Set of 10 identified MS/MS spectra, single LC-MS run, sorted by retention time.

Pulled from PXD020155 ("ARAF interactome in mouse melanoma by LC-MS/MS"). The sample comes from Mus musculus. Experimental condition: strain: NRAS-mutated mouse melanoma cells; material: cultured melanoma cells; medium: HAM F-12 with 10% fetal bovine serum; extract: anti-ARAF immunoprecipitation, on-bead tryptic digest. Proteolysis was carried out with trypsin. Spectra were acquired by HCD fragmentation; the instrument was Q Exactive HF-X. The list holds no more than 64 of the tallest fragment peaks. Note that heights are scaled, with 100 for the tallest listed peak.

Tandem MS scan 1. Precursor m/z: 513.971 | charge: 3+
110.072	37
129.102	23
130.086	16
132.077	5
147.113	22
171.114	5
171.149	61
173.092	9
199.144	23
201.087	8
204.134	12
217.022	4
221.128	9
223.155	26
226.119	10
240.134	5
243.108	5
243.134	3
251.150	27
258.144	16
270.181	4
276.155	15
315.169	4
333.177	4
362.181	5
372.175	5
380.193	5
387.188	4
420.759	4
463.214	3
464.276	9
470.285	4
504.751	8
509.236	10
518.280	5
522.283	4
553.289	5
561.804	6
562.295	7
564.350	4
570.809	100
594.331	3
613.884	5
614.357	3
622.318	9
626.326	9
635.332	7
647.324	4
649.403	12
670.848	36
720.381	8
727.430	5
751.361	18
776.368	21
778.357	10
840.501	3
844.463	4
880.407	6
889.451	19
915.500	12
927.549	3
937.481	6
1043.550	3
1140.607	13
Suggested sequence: NQAVKERAQGVVLK
Probability correct: 0.90
Close rivals: none
Mods: none | Protein match: Actin-related protein 2/3 complex subunit 5-like protein (Arpc5l, Q9D898)
Ion assignments: 129.102 [y1-H2O], 147.113 [y1], 130.086 [y1-NH3], 649.403 [y12^2+], 613.884 [y11^2+], 243.108 [b2], 564.350 [y10^2+]
Looks chimeric with: HLEELEEK (2+), giving 251.150 [b2], 276.155 [y2], 380.193 [b3], 509.236 [b4], 518.280 [y4], 622.318 [b5], 647.324 [y5], 751.361 [b6], 776.368 [y6], 880.407 [b7], 889.451 [y7]

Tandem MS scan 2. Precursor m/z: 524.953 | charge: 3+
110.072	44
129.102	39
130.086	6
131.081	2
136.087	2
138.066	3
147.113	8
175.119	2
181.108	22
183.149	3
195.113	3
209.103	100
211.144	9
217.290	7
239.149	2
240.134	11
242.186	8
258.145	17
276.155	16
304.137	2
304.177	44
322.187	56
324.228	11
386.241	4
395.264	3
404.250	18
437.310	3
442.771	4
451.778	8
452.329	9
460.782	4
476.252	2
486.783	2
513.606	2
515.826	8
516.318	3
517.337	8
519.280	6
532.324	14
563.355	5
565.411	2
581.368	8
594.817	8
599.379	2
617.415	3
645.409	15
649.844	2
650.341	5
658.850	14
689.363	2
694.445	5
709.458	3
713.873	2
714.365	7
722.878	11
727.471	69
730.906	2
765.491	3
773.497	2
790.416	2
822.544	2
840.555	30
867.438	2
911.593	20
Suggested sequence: KQQSEISAAVERAR
Probability correct: 0.90
Close rivals: none
Mods: none | Protein match: Protein PRRC2C (Prrc2c, Q3TLH4)
Ion assignments: 658.850 [y12^2+], 722.878 [y13^2+], 240.134 [b2-NH3], 594.817 [y11^2+], 519.280 [prec-NH3^3+], 650.341 [y12-NH3^2+], 486.783 [y9^2+], 649.844 [y12-H2O^2+], 175.119 [y1], 713.873 [y13-H2O^2+], 239.149 [b2-H2O]
Looks chimeric with: HAIPIIKEK (2+), giving 147.113 [y1], 209.103 [b2], 276.155 [y2], 322.187 [b3], 404.250 [y3], 517.337 [y4], 532.324 [b5], 645.409 [b6], 727.471 [y6], 840.555 [y7], 911.593 [y8]

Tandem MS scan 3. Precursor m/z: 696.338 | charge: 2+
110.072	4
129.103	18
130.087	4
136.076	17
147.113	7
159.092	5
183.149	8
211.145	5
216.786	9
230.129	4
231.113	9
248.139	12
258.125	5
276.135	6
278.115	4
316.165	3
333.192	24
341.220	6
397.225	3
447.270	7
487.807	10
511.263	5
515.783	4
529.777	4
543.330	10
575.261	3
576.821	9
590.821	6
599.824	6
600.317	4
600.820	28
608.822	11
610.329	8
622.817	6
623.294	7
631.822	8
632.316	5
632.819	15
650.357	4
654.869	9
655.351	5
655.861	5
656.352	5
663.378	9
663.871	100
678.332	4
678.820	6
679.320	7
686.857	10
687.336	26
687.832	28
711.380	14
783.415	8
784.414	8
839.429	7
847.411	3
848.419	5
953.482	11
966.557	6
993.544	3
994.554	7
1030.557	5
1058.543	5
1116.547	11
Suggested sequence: QFYNQTYGSRK
Probability correct: 0.99
Close rivals: none
Mods: none | Protein match: OTU domain-containing protein 4 (Otud4, B2RRE7)
Ion assignments: 687.832 [prec-NH3^2+], 687.336 [prec-H2O^2+], 129.103 [y1-H2O], 136.076 [Y immonium], 711.380 [y6], 248.139 [a2], 1116.547 [y9], 953.482 [y8], 610.329 [y5], 839.429 [y7], 447.270 [y4], 147.113 [y1], 623.294 [b10^2+], 276.135 [b2], 632.316 [y10^2+], 258.125 [b2-H2O], 130.087 [y1-NH3]

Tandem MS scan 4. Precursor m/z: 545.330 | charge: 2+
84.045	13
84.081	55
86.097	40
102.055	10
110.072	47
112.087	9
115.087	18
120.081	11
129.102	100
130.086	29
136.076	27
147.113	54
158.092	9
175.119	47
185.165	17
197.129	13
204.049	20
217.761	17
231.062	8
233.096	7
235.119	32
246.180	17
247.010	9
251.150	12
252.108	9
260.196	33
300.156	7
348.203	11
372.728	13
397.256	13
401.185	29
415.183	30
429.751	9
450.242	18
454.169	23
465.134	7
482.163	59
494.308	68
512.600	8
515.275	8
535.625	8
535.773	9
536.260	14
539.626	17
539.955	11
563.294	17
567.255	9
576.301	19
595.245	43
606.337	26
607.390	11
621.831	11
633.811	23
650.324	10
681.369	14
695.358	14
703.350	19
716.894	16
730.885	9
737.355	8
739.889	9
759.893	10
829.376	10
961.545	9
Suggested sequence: KTTTIAVEVK
Probability correct: 0.90
Close rivals: none
Mods: none | Protein match: Vigilin (Hdlbp, Q8VDJ3)
Ion assignments: 129.102 [y1-H2O], 84.081 [K-NH3 immonium], 147.113 [y1], 86.097 [L/I immonium], 130.086 [y1-NH3], 246.180 [y2], 84.045 [E-H2O immonium], 102.055 [E immonium], 961.545 [y9]
Looks chimeric with: DDNHIPHLK (2+), giving 231.062 [b2], 260.196 [y2], 397.256 [y3], 482.163 [b4], 494.308 [y4], 595.245 [b5], 607.390 [y5]

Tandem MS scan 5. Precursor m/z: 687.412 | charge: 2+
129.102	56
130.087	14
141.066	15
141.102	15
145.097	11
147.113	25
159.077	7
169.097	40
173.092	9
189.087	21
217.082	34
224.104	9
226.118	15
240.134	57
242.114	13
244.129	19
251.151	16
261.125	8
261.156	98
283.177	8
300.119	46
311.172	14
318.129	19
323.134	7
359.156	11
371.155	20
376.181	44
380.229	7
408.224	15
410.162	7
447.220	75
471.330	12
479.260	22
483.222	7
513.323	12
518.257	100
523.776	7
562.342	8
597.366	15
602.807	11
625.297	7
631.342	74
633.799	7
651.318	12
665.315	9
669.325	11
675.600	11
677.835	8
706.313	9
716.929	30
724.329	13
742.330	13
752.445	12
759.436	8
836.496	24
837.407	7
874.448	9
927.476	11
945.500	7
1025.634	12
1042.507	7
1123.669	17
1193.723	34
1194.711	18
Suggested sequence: LHPFHVIRINK
Probability correct: 0.90
Close rivals: none
Mods: none
Ion assignments: 261.156 [y2], 129.102 [y1-H2O], 147.113 [y1], 244.129 [y2-NH3], 1123.669 [y9], 251.151 [b2], 130.087 [y1-NH3], 562.342 [y9^2+]
Looks chimeric with: SETAPAAPAAPAPVEKTPVKK (3+), giving 217.082 [b2], 318.129 [b3], 471.330 [y4], 1025.634 [y9], 1193.723 [y11]

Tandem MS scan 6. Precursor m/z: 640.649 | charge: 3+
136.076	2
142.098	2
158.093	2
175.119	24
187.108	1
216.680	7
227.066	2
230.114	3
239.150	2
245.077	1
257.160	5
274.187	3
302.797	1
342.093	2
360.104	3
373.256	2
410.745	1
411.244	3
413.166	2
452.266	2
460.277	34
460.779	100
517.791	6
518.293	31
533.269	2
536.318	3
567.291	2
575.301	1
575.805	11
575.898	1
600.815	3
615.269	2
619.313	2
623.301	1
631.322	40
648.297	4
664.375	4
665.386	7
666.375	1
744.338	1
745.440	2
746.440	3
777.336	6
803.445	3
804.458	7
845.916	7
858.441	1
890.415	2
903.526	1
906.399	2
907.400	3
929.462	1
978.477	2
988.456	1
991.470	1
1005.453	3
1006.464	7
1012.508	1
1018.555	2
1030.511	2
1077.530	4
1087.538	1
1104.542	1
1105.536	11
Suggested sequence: TQLERTEATLEDEQTR
Probability correct: 0.90
Close rivals: none
Mods: none | Protein match: Ribosome-binding protein 1 (Rrbp1, Q6ZPS0)
Ion assignments: 175.119 [y1], 845.916 [y14^2+], 777.336 [y6], 648.297 [y5], 230.114 [b2], 890.415 [y7], 158.093 [y1-NH3], 533.269 [y4], 1030.511 [b9], 991.470 [y8], 929.462 [b8], 1012.508 [b9-H2O], 858.441 [b7]
Looks chimeric with: EDDVRQYVVR (2+), giving 245.077 [b2], 274.187 [y2], 360.104 [b3], 373.256 [y3], 536.318 [y4], 664.375 [y5], 906.399 [b7]

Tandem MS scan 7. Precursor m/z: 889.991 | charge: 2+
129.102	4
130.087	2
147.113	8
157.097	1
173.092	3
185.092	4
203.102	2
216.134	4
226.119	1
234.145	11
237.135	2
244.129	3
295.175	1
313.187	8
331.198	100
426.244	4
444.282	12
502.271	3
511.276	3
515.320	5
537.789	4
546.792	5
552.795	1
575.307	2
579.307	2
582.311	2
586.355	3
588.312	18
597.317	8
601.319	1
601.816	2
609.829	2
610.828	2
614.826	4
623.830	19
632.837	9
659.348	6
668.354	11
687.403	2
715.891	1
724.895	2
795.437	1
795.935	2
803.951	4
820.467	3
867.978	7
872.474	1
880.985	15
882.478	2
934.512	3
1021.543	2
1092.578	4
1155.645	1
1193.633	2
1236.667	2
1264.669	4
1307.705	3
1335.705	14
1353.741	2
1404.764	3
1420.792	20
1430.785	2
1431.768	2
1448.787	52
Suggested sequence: ATPRPTPVNSATAALPSK
Probability correct: 0.99
Close rivals: none
Mods: none | Protein match: Treacle protein (Tcof1, O08784)
Ion assignments: 331.198 [y3], 1448.787 [b15], 1420.792 [a15], 623.830 [b13-H2O^2+], 588.312 [b12-H2O^2+], 880.985 [prec-H2O^2+], 1335.705 [b14], 444.282 [y4], 668.354 [b14^2+], 234.145 [y2], 632.837 [b13^2+], 313.187 [y3-H2O], 147.113 [y1], 597.317 [b12^2+], 659.348 [b14-H2O^2+], 515.320 [y5], 546.792 [b11^2+], 1264.669 [b13], 537.789 [b11-H2O^2+], 1092.578 [b11], 426.244 [b4], 129.102 [y1-H2O], 185.092 [int. PS], 216.134 [y2-H2O], 803.951 [y16^2+], 502.271 [b10-H2O^2+], 1307.705 [a14], 820.467 [b8], 244.129 [int. ATA], 511.276 [b10^2+], 934.512 [b9], 586.355 [y6], 173.092 [b2], 724.895 [b15^2+], 1353.741 [y14], 1193.633 [b12], 130.087 [y1-NH3], 1431.768 [b15-NH3], 687.403 [y7], 795.935 [y16-NH3^2+ iso1], 1021.543 [b10], 1430.785 [b15-H2O], 1236.667 [a13], 157.097 [int. PS-CO], 795.437 [y16-NH3^2+], 715.891 [b15-H2O^2+], 1155.645 [y12], 226.119 [int. ATA-H2O]

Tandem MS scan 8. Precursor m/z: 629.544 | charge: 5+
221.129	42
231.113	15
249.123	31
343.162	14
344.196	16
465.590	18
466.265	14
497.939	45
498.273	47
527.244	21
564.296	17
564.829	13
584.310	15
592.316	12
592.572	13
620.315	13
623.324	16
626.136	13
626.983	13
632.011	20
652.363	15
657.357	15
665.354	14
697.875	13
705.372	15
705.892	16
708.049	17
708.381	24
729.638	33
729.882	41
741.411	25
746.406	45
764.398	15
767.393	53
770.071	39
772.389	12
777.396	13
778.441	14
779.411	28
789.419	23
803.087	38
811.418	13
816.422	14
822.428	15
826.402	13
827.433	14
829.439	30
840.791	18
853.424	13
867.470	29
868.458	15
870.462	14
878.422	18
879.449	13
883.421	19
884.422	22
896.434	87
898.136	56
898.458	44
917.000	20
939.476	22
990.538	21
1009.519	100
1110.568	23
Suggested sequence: LLTAHELPLDAHVLEPHEDLQRLQLSR
Probability correct: 0.90
Close rivals: none
Mods: none | Protein match: Splicing factor Cactin (Cactin, Q9CS00)
Ion assignments: 498.273 [y12^3+ iso1], 497.939 [y12^3+], 746.406 [y12^2+], 867.470 [y14^2+], 789.419 [y20^3+], 990.538 [b26^3+], 917.000 [y15^2+], 465.590 [y11^3+], 705.892 [b13^2+], 584.310 [y25^5+], 657.357 [y16^3+], 778.441 [b7], 665.354 [b6], 626.136 [prec-NH3^5+], 697.875 [y11^2+], 564.829 [y9^2+]

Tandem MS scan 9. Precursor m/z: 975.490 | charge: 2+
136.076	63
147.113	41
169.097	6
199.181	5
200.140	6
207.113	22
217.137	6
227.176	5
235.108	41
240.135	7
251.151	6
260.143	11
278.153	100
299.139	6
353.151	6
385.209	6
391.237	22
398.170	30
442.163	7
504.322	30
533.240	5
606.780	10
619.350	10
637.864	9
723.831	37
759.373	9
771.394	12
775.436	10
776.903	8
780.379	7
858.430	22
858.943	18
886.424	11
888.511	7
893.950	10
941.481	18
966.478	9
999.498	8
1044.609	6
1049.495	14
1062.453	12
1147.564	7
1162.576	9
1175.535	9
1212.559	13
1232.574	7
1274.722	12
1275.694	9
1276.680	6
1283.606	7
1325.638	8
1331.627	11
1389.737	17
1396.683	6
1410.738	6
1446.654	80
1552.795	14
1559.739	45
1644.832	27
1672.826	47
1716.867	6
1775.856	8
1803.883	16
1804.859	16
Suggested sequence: YAYYDTERIGVDLIMK
Probability correct: 0.99
Close rivals: none
Mods: none | Protein match: Eukaryotic translation initiation factor 3 subunit F (Eif3f, Q9DCH4)
Ion assignments: 278.153 [y2], 1446.654 [b12], 136.076 [Y immonium], 1672.826 [b14], 1559.739 [b13], 147.113 [y1], 235.108 [b2], 723.831 [b12^2+], 398.170 [b3], 504.322 [y4], 1644.832 [a14], 391.237 [y3], 858.430 [y14^2+], 207.113 [a2], 1389.737 [y12], 1803.883 [b15], 1552.795 [y13], 1062.453 [b8], 1274.722 [y11], 260.143 [y2-H2O], 1331.627 [b11], 893.950 [y15^2+], 619.350 [y5], 775.436 [y7], 1175.535 [b9], 637.864 [y11^2+], 966.478 [prec-H2O^2+], 776.903 [y13^2+], 442.163 [int. YYD], 888.511 [y8], 1232.574 [b10], 780.379 [b13^2+], 385.209 [int. IGVD], 1044.609 [y9], 227.176 [int. LI], 199.181 [int. LI-CO]

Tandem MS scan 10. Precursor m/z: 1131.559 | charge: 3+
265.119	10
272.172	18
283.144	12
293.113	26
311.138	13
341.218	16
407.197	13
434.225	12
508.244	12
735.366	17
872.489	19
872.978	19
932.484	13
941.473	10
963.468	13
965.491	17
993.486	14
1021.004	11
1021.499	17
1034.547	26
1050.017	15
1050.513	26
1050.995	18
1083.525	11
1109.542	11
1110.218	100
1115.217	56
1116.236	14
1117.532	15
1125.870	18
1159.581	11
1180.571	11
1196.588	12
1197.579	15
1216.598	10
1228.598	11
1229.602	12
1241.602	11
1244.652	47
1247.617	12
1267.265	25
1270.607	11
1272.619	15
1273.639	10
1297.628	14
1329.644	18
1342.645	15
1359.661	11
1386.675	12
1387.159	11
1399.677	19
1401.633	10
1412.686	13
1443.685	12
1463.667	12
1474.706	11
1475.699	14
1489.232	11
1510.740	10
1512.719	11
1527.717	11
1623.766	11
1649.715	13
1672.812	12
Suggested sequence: FEM[Oxidation]EQNLRQGVDADINGLRQVLDNLTMEK
Probability correct: 0.90
Close rivals: none
Mods: oxidation on M3 | Protein match: Keratin, type I cytoskeletal 9 (KRT9, P35527)
Ion assignments: 1110.218 [prec-CH4SO^3+], 872.489 [y15^2+], 1329.644 [b23^2+], 1125.870 [prec-NH3^3+], 735.366 [y6], 965.491 [y17^2+], 1649.715 [b14], 963.468 [y8], 407.197 [y3], 1463.667 [b12], 1386.675 [b24^2+], 508.244 [y4], 1623.766 [b28^2+]